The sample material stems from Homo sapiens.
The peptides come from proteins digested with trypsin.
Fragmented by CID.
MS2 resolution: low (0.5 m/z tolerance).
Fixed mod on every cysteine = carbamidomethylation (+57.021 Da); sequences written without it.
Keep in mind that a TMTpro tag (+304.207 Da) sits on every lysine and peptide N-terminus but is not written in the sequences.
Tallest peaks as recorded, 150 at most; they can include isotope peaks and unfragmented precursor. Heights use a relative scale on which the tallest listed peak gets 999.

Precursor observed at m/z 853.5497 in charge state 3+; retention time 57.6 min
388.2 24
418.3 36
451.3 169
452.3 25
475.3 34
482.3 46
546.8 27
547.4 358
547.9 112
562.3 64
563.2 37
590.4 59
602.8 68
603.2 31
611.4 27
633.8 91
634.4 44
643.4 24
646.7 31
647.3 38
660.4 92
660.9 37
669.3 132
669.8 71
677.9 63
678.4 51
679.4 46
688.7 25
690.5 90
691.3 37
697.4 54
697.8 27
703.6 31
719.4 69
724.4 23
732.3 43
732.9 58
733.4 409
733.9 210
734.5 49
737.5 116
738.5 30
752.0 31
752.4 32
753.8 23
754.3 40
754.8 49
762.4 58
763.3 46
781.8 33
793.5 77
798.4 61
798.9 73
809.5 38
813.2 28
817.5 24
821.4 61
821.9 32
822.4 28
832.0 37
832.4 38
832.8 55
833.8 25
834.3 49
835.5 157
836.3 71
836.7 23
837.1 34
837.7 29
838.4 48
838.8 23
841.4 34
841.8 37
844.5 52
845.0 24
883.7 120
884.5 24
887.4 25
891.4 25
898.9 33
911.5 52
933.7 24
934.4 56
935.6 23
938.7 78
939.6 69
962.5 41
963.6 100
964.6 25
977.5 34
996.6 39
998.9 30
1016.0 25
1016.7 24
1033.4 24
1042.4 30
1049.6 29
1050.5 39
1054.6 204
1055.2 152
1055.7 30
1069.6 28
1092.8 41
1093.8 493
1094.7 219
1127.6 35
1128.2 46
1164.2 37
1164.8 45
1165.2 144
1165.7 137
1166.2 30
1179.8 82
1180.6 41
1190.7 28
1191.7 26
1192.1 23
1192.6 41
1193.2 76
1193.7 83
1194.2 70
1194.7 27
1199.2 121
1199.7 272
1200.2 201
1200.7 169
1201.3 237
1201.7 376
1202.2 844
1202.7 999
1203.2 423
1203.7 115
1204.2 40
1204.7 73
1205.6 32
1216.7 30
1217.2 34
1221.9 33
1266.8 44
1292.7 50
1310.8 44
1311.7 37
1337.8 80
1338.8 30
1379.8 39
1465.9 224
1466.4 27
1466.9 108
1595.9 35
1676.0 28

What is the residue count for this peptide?
A total of 12 residues.

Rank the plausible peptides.
1. KLLSESAQPLKK (prob. 99%)

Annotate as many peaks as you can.
451.3 y1; 452.3 y1 13C; 547.4 y4(2+); 633.8 b6(2+); 660.4 b7-H2O(2+); 669.3 b7(2+); 690.5 y7(2+); 733.4 b8(2+); 737.5 b1; 738.5 b1 13C; 883.7 y2; 884.5 y2 13C; 963.6 b3; 964.6 b3 13C; 996.6 y3; 1054.6 b11(2+); 1093.8 y4; 1094.7 y4 13C; 1179.8 b5; 1180.6 b5 13C; 1221.9 y5; 1266.8 b6; 1337.8 b7; 1338.8 b7 13C; 1379.8 y7; 1465.9 b8; 1595.9 y9; 1676.0 b10